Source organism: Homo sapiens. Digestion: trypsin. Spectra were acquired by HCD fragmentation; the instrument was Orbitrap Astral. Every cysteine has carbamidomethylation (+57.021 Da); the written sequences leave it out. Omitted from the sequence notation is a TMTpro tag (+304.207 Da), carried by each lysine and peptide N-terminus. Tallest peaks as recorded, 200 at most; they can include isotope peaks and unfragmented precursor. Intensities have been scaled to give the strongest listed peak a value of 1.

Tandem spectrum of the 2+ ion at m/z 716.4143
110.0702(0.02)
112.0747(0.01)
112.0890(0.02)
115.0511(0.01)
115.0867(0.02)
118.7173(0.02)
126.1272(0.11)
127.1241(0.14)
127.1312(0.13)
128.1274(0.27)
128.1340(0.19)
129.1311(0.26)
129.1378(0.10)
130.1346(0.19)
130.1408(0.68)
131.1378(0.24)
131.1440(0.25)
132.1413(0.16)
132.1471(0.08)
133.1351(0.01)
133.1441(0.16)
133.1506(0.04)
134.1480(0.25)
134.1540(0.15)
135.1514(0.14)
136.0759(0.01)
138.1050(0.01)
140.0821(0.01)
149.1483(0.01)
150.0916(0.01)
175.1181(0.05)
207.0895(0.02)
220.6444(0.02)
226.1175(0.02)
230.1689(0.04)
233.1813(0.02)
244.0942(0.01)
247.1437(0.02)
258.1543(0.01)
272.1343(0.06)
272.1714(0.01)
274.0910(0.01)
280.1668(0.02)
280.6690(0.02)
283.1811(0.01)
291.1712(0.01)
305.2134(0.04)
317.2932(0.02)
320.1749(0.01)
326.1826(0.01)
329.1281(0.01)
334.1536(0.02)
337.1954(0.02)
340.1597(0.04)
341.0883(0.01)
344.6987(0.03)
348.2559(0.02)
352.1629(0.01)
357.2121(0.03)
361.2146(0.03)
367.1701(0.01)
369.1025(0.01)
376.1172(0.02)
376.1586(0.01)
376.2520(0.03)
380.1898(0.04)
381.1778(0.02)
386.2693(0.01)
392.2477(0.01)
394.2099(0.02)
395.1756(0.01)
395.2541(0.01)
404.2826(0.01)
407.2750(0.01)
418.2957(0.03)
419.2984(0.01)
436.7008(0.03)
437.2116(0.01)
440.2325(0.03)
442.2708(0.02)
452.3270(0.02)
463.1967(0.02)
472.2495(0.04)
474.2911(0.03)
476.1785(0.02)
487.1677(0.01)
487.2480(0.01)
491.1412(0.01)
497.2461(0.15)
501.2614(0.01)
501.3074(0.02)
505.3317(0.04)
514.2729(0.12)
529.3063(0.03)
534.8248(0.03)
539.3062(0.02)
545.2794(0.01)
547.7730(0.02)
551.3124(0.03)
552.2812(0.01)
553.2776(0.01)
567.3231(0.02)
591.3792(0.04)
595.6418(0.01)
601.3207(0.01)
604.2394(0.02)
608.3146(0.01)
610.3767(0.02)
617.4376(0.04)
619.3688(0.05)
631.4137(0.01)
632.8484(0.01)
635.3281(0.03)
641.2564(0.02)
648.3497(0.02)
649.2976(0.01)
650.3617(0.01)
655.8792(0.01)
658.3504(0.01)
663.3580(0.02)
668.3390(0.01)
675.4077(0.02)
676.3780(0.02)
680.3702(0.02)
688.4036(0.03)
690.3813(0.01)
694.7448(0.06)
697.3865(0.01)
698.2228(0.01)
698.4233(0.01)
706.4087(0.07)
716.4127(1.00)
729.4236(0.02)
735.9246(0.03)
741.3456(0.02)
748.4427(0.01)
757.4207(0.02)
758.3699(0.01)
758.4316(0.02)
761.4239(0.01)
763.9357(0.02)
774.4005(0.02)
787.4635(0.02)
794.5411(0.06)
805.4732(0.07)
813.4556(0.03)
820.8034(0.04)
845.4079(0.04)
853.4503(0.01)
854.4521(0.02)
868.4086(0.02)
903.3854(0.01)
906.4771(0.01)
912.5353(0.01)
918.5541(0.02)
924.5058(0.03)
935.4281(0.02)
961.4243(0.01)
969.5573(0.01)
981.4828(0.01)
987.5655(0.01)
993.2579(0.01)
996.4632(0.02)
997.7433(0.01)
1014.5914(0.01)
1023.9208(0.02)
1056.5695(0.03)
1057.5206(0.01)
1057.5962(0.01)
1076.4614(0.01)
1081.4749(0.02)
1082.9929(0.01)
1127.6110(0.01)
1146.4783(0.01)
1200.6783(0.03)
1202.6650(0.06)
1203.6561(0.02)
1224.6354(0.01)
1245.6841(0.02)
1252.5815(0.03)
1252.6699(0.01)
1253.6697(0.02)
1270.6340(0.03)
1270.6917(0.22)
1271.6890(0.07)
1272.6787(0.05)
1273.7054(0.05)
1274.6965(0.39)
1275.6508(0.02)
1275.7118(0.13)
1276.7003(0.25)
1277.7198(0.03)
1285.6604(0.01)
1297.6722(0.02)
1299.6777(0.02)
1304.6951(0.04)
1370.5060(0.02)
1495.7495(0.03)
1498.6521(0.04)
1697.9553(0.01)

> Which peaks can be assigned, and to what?
175.12 is y1 +R, 514.27 is y4 +PQN, 813.46 is y7 +SVL, 912.54 is y8 +V, 969.56 is y9 +G, 1056.57 is y10 +S, 376.25 is b1 +A, 619.37 is b4 +SGV, 706.41 is b5 +S, 805.47 is b6 +V, 918.55 is b7 +L, 272.13 is y2-17, 497.25 is y4-17, 688.40 is b5-18, 787.46 is b6-18, 348.26 is a1, 591.38 is a4, 716.41 is precursor^2+, 340.16 is int. PQN, 305.21 is intact tag, 126.13 is reporter, 127.12 is reporter, 127.13 is reporter, 128.13 is reporter, 128.13 is reporter, 129.13 is reporter, 129.14 is reporter, 130.13 is reporter, 130.14 is reporter, 131.14 is reporter, 131.14 is reporter, 132.14 is reporter, 132.15 is reporter, 133.14 is reporter, 133.15 is reporter, 134.15 is reporter, 134.15 is reporter, 135.15 is reporter

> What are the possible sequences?
  ASGVSVLPQNR (confident, 99%)

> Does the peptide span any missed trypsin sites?
It has none.

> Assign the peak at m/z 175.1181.
m/z 175.1181 represents y1, namely the last residue (R), charge 1+.